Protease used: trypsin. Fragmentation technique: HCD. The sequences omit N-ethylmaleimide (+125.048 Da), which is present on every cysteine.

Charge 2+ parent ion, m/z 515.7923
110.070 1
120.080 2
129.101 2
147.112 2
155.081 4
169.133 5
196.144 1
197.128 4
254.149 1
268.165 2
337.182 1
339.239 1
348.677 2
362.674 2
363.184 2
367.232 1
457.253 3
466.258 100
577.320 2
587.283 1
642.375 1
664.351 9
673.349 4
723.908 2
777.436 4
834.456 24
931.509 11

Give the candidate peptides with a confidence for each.
VPGLSTLSEK
Match confidence: 99%

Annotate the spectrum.
y1-18 = 129.101; y1 = 147.112; int PG = 155.081; a2 = 169.133; b2 = 197.128; b3 = 254.149; int PGL = 268.165; a4 = 339.239; y3 = 363.184; b4 = 367.232; y9-18^2+ = 457.253; y9^2+ = 466.258; y5 = 577.320; y6 = 664.351; y7 = 777.436; y8 = 834.456; y9 = 931.509

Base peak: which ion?
Peak m/z 466.258 -> y9^2+: the last 9 residues (PGLSTLSEK), charge 2+.